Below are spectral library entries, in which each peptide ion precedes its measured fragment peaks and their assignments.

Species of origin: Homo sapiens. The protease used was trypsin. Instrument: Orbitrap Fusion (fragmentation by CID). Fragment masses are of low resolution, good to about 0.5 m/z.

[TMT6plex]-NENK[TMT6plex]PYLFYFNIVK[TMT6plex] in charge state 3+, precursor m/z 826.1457
376.28; 193 "y1"
473.15; 242 "b2 or b4^2"
475.30; 441 "y2"
476.28; 121 "y2 M+1"
588.53; 241 "y3"
589.42; 109 "y3 M+1"
603.10; 239 "b6^2"
645.51; 128
659.73; 524 "b7^2"
679.58; 80
702.56; 206 "y4"
719.43; 148
733.20; 1000 "b8^2"
794.48; 75
800.25; 199
801.31; 122
808.27; 113
809.41; 110
811.47; 117
814.60; 463 "b9^2"
815.33; 278
849.61; 197 "y5"
850.54; 86 "y5 M+1"
874.27; 70
888.34; 411 "b10^2"
944.84; 336 "b11^2 or b4"
945.70; 951 "y11^2"
973.56; 124
993.30; 76
1001.29; 120
1002.16; 616
1003.07; 93
1012.61; 160 "y6"
1013.67; 157
1051.61; 293
1124.27; 77
1153.07; 92
1159.60; 94 "y7"
1160.45; 138
1161.67; 845
Confidence in the match: high

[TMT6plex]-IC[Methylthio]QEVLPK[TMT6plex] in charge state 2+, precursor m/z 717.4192
230.16; 251
315.25; 95 "a1"
343.23; 184 "b1"
376.32; 187 "y1"
472.31; 65
473.32; 1000 "y2"
492.13; 81 "b2"
563.20; 103
564.31; 73
586.42; 220 "y3"
587.50; 61 "y3 M+1"
602.41; 59 "b3-H2O"
616.80; 75
620.14; 174 "b3"
654.56; 100
673.31; 151
677.64; 112
685.33; 301 "y4"
694.59; 63
695.76; 106
696.72; 289
699.46; 151
701.15; 90
705.04; 81
708.65; 424 "parent-H2O^2"
741.78; 66
749.43; 361 "b4"
801.41; 54
814.59; 105 "y5"
848.54; 489 "b5"
942.51; 68 "y6"
961.72; 874 "b6"
1057.55; 80
1090.68; 64
1091.82; 257 "y7"
1204.71; 92
1276.70; 74
1277.57; 90
1278.65; 486
1279.64; 105
Confidence in the match: high